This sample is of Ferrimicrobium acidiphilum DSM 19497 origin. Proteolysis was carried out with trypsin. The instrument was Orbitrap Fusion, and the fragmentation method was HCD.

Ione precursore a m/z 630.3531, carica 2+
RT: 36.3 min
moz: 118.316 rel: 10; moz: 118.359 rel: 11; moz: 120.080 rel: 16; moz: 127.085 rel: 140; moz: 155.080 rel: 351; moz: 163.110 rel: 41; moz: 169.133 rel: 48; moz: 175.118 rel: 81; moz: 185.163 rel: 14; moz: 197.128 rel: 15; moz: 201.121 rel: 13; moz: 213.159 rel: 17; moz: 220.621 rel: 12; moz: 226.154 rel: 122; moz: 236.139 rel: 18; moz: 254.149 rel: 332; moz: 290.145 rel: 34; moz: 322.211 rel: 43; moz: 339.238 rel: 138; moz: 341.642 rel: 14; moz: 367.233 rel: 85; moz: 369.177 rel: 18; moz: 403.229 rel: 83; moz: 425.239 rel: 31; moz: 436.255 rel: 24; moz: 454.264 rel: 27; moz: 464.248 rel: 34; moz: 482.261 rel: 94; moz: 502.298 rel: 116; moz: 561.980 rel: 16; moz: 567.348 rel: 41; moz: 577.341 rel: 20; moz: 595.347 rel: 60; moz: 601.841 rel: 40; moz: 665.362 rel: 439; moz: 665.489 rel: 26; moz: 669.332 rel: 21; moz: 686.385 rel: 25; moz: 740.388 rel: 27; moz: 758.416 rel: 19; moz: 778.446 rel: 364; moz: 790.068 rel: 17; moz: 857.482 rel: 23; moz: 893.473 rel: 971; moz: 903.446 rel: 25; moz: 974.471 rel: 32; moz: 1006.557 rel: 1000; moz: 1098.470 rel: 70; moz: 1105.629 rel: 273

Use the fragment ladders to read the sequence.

The precursor is at m/z 630.3531, its charge is 2+, and its neutral mass is 1258.692 Da.

In the y series, reading runs from the C-terminus and begins at water plus a proton (19.018):
y1 175.118: +156.100 = R
y2 290.145: +115.027 = D
y3 403.229: +113.084 = L/I
y4 502.298: +99.069 = V
y5 665.362: +163.064 = Y
y6 778.446: +113.084 = L/I
y7 893.473: +115.027 = D
y8 1006.557: +113.084 = L/I
y9 1105.629: +99.072 = V
Going from the last y ion to the whole peptide (MH+): 154.07 = a gap that may be G + P (this step gives no order)

b ions, from the N-terminus, starting at a proton (1.007):
b2 155.080: +154.073 = a gap that may be G + P (this step gives no order)
b3 254.149: +99.069 = V
b4 367.233: +113.084 = L/I
b5 482.261: +115.028 = D
b6 595.347: +113.086 = L/I
b7 758.416: +163.069 = Y
b8 857.482: +99.066 = V
Spacing between the final b ion and MH+ minus water: 384.21 = a gap of unknown composition

Partial sequence: <gap 154.073>VLDLYVLDR. Read L as L or I.

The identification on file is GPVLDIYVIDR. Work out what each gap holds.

Gap 154.073 -> GP (154.074)
Peptide mass: 1258.692 Da (calculated).

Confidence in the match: confident, 99%
Explained peaks: y8 (1006.557), y7 (893.473), y5 (665.362), y6 (778.446), b2 (155.080), b3 (254.149), y9 (1105.629), a2 (127.085), a4 (339.238), a3 (226.154), y4 (502.298), b5 (482.261), b4 (367.233), y3 (403.229), y1 (175.118), b6 (595.347), PV-CO internal (169.133), a6 (567.348), y10^2 (601.841), y2 (290.145), b5-H2O (464.248), PVLD internal (425.239), a5 (454.264), b7-H2O (740.388), b8 (857.482), b6-H2O (577.341), b7 (758.416), b3-H2O (236.139), VL internal (213.159), PV internal (197.128), VL-CO internal (185.163)